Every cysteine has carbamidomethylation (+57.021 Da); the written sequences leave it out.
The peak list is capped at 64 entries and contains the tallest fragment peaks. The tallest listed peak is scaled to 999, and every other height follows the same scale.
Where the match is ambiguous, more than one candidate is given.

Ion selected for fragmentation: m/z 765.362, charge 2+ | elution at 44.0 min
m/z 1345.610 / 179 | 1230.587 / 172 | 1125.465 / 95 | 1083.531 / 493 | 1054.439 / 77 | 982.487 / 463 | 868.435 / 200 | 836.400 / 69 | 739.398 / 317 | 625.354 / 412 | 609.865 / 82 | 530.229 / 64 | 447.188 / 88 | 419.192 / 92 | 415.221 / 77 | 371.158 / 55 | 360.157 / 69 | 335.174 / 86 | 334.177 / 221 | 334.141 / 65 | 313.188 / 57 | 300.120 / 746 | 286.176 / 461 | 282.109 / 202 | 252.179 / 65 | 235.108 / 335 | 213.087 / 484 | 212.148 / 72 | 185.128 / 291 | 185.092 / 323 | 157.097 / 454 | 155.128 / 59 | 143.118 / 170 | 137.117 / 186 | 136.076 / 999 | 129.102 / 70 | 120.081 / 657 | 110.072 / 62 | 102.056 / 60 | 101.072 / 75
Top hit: SPDFTNENPLETR[+10.0083] (0.99)
Formula: C58[13C]6H98N14[15N]4O25
Intensity explained: 68%
Backbone bonds with an ion: 10 of 12
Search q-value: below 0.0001
Interpreted peaks:
102.056 imm(E)
120.081 imm(F)
157.097 a2
185.092 b2
185.128 y1
213.087 int. PD
282.109 b3-H2O
286.176 y2
300.120 b3
360.157 int. PDF
415.221 y3
419.192 a4
447.188 b4
530.229 b5-H2O
625.354 y5
739.398 y6
868.435 y7
982.487 y8
1083.531 y9
1230.587 y10
1345.610 b12

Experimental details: The sample: organism: Homo sapiens; hepatitis C virus; strain: Huh7.5; material: cell lysate streptavidin pull-down; extract: biotinylated proteins, streptavidin enrichment, in-gel trypsin digest. The sample was digested using trypsin. Precursors were fragmented using HCD; instrument: Q Exactive.